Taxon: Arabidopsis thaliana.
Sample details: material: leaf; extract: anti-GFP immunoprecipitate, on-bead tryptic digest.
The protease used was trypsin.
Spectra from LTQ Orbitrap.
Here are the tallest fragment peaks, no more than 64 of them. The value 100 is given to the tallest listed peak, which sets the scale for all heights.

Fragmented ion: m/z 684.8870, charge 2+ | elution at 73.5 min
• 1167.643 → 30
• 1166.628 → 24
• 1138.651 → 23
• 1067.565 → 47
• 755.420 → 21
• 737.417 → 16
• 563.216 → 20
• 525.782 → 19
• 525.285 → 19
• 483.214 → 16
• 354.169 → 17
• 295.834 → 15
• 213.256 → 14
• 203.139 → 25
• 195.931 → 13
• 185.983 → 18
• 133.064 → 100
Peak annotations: 203.139 y2 +IA, 1138.651 y12, 755.420 b7, 1067.565 b11, 1166.628 b12 +V, 737.417 b7-18, 525.285 b11-18^2
What it could be:
1. VMLRPASPGTGVIA	0.90
Modified residues: none
Elemental formula: C60H105N17O17S
Mass error: -0.0 ppm
Cleavages seen: 4 of 13
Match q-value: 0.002
Specificity: one end was not made by the enzyme
Residues whose order the peaks leave open: V1-M2, L3-S7, P8-G11, I13-A14